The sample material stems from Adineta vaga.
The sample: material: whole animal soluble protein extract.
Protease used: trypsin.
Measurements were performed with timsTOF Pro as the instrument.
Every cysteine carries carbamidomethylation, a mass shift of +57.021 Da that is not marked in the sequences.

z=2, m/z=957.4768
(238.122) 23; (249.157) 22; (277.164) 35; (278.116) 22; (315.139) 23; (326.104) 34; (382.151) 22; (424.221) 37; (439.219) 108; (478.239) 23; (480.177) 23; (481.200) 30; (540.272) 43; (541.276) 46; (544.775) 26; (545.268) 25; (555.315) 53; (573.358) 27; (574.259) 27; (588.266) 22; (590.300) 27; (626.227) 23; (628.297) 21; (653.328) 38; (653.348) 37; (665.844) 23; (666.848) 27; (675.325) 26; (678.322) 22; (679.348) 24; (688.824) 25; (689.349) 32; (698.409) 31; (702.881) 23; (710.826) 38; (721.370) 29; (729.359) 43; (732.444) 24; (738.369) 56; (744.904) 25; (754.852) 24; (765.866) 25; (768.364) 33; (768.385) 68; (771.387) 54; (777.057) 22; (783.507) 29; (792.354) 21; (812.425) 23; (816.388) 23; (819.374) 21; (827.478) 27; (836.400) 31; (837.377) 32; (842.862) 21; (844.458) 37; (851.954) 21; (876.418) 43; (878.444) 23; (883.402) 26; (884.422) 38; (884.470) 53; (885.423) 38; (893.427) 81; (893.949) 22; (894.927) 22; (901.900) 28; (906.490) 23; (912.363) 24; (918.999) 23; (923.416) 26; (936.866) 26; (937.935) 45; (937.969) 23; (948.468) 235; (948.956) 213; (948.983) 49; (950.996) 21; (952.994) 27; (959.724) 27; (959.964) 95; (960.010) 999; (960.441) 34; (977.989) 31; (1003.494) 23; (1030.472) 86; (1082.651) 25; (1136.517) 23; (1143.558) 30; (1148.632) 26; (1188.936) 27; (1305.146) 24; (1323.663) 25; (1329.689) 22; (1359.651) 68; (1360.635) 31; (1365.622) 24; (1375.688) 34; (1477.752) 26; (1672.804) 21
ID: KPSEISEIFDDITYEK, probability 0.99
Chemical formula: C86H132N18O31; Matched intensity: 30%; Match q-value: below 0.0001; Stretches of unproven order: P2-I5, S6-E7, Y14-E15
Identified fragments:
  439.219 y3
  540.272 y4
  653.348 y5
  768.385 y6
  883.402 y7
  1030.472 y8
  1143.558 y9
  1359.651 y11
  893.427 y15++
  555.315 b5
  771.387 b7
  884.470 b8
  738.369 b13++
  884.422 b15++
  628.297 y10-NH3++
  836.400 y14-NH3++
  424.221 b4-H2O
  729.359 b13-H2O++
  948.468 parent-H2O++
  948.956 parent-NH3++